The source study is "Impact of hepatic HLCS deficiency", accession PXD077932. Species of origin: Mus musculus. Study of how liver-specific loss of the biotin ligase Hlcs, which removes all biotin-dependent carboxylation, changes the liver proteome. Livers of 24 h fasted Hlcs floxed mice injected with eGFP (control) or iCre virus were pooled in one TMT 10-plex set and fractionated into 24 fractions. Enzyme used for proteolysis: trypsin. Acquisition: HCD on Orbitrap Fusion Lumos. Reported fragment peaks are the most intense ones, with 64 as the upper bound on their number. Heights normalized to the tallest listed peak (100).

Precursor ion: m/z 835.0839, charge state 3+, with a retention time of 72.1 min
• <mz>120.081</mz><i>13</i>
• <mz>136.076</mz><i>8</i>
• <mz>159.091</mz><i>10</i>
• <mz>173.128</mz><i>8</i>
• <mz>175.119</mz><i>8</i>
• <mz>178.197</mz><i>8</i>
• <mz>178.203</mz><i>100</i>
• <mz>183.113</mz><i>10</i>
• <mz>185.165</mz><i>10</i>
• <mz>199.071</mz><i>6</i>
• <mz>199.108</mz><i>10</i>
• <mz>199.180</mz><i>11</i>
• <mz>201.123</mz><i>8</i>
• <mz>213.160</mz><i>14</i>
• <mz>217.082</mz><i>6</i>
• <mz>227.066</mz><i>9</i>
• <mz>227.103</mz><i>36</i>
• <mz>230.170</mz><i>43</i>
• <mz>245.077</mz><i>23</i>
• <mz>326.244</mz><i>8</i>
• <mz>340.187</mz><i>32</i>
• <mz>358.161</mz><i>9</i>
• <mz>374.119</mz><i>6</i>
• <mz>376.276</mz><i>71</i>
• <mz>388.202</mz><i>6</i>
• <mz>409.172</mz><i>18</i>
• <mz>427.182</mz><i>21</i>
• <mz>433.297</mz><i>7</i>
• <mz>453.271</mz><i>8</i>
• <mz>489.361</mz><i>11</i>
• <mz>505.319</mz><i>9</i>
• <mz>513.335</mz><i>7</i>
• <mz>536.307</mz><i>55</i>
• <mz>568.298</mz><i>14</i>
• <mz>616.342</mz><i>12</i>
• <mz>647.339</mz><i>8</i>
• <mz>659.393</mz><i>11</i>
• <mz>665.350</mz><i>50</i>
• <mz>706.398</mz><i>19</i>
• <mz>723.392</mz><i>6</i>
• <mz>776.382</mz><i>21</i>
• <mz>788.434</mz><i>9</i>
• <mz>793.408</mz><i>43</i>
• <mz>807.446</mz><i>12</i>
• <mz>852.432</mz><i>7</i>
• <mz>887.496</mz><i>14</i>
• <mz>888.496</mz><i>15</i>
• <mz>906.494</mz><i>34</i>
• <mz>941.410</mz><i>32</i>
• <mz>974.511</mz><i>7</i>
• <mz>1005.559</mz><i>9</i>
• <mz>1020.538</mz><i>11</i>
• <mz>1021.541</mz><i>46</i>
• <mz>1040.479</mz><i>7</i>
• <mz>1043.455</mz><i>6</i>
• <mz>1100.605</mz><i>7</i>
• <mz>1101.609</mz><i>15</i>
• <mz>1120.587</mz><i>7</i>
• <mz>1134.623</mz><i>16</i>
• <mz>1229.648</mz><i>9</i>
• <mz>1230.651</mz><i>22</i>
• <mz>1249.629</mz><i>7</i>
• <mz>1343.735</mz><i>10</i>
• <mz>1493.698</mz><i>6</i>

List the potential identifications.
EDLSLPELLDEEDVLQEC[+57.0215]K[+229.1629]
Confidence: firm

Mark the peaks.
217.082 a2, 227.066 b2-H2O, 230.170 tag ion, 245.077 b2, 340.187 int(LPE), 358.161 b3, 374.119 int(DEE), 376.276 y1, 388.202 y4-H2O(2+), 427.182 b4-H2O, 453.271 int(LPEL), 536.307 y2, 568.298 int(PELLD), 647.339 y3-H2O, 665.350 y3, 776.382 y4-NH3, 793.408 y4, 906.494 y5, 1005.559 y6, 1120.587 y7, 1249.629 y8, 1493.698 y10

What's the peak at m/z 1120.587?
Assignment for m/z 1120.587: y7, i.e. the last 7 residues (DVLQECK), charge 1+.

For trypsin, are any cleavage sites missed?
No missed cleavages.

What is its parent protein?
Serine/threonine-protein phosphatase 6 regulatory subunit 1 (Ppp6r1, Q7TSI3), residues 20 to 38.